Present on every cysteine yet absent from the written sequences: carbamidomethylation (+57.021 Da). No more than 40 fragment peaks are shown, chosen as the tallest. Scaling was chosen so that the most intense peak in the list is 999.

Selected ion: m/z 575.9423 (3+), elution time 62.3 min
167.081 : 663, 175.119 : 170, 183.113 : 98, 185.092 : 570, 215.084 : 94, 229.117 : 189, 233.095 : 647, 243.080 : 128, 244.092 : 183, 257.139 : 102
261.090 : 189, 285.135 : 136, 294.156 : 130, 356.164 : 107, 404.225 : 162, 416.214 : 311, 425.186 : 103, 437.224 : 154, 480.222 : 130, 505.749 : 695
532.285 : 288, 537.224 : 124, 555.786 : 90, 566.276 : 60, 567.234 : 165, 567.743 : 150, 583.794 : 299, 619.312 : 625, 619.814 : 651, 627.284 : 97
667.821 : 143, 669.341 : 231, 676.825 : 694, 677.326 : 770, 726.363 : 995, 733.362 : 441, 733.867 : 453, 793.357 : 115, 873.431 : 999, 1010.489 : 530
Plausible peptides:
  EMLDAGVHFGHQTQR (prob. 0.99)
Modifications: none | Chemical formula: C73H112N24O23S | Calculated mass: 1724.8053 Da | Intensity explained: 79% | Cleavages seen: 11 of 14 | From protein: Small ribosomal subunit protein uS2 (rpsB, Q6MGY6) | Residues: 8-22 | Species: Bdellovibrio bacteriovorus | Neutral mass: 1724.805 Da | Residues the ladder does not order: E1-M2, G6-V7, T13-Q14
Peak labels: 873.431 is y7, 726.363 is y6, 677.326 is y12 2+ isotope, 505.749 is y8 2+, 676.825 is y12 2+, 619.814 is y11 2+ isotope, 233.095 is a2, 619.312 is y11 2+, 1010.489 is y8, 733.867 is y13 2+ isotope, 733.362 is y13 2+, 583.794 is y10 2+, 532.285 is y4, 669.341 is y5, 261.090 is b2, 229.117 is LD internal, 244.092 is DAG internal, 175.119 is y1, 404.225 is y3, 437.224 is y7 2+, 667.821 is y12-H2O 2+, 285.135 is HF internal, 294.156 is GVH internal, 243.080 is b2-H2O, 356.164 is b3-H2O, 257.139 is HF-CO internal

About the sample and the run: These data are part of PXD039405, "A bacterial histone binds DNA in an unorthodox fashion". Recorded for this sample: organism: Bdellovibrio bacteriovorus; material: cells; extract: whole cell extract; method: Q Exactive, HCD, 120 min gradient. For digestion, trypsin was used. The experiment used HCD for fragmentation.